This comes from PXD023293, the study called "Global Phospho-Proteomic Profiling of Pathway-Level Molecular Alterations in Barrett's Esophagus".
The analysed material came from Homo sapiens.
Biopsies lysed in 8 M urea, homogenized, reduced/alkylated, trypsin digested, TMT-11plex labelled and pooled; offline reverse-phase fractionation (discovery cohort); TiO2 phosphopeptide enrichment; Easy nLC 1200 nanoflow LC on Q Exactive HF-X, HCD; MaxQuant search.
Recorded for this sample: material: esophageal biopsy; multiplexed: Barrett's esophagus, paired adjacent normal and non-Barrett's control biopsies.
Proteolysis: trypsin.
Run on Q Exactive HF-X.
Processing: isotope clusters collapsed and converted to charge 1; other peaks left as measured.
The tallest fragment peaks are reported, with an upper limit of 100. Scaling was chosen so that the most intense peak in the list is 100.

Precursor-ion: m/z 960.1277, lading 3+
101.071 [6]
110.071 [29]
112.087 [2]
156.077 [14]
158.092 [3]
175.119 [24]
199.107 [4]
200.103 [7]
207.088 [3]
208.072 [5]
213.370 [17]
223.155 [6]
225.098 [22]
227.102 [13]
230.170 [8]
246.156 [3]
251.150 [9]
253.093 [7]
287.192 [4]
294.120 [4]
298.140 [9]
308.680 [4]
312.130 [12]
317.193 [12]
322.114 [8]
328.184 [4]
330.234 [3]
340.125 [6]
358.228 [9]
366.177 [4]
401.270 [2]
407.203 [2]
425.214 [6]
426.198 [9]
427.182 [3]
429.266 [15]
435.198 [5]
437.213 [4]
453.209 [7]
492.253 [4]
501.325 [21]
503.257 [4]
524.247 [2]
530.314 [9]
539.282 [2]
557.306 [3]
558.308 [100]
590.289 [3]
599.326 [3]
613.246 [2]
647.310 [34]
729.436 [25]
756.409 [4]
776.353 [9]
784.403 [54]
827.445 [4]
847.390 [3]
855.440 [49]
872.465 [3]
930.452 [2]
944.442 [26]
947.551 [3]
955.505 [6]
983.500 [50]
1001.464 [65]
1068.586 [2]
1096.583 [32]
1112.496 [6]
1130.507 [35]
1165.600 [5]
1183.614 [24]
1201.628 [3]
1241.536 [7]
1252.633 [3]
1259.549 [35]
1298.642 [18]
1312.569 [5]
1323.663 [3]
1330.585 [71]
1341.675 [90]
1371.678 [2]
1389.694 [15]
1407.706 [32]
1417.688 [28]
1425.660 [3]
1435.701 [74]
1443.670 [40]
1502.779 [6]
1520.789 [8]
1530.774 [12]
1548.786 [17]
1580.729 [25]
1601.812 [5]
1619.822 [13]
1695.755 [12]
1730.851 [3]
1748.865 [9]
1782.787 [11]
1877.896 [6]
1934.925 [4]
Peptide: [TMT6plex]-GAAEPEAQLSN[Deamidated]HLAEEGPAEGSGEAAR
Conf.: 99%
Monoisotopic mass: 2877.3580 Da
Intensity explained: 82%
Cleavages seen: 24 of 26
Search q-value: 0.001
From protein: Chloride intracellular channel protein 6 (CLIC6, Q96NY7)
Protein's organism: Homo sapiens
Precursor neutral mass: 2877.361 Da
Residues the ladder does not order: P5-E6, G23-E24
Fragment assignments: 101.071 [imm. Q]; 110.071 [imm. H]; 112.087 [imm. R-NH3]; 158.092 [y1-NH3]; 175.119 [y1]; 199.107 [int EP-CO]; 200.103 [int AQ]; 223.155 [int HL-CO]; 225.098 [int N[Deamidated]H-CO]; 227.102 [int EP]; 230.170 [cleaved tag]; 246.156 [y2]; 251.150 [int HL]; 253.093 [int N[Deamidated]H]; 287.192 [b1]; 298.140 [int AEP]; 317.193 [y3]; 322.114 [int SN[Deamidated]H-H2O]; 330.234 [a2]; 340.125 [int SN[Deamidated]H]; 358.228 [b2]; 366.177 [int N[Deamidated]HL]; 401.270 [a3]; 426.198 [int PEAQ]; 427.182 [int AEPE]; 429.266 [b3]; 437.213 [int N[Deamidated]HLA]; 453.209 [int LSN[Deamidated]H]; 503.257 [y5]; 530.314 [a4]; 539.282 [int PEAQL]; 558.308 [b4]; 590.289 [y6]; 647.310 [y7]; 756.409 [a6]; 776.353 [y8]; 784.403 [b6]; 827.445 [a7]; 847.390 [y9]; 855.440 [b7]; 930.452 [b16-H2O²⁺]; 944.442 [y10]; 955.505 [a8]; 983.500 [b8]; 1001.464 [y11]; 1068.586 [a9]; 1096.583 [b9]; 1130.507 [y12]; 1165.600 [b10-H2O]; 1183.614 [b10]; 1241.536 [y13-H2O]; 1259.549 [y13]; 1298.642 [b11]; 1312.569 [y14-H2O]; 1330.585 [y14]; 1407.706 [a12]; 1417.688 [b12-H2O]; 1425.660 [y15-H2O]; 1435.701 [b12]; 1443.670 [y15]; 1520.789 [a13]; 1530.774 [b13-H2O]; 1548.786 [b13]; 1580.729 [y16]; 1601.812 [b14-H2O]; 1619.822 [b14]; 1695.755 [y17]; 1730.851 [b15-H2O]; 1748.865 [b15]; 1782.787 [y18]; 1877.896 [b16]; 1934.925 [b17]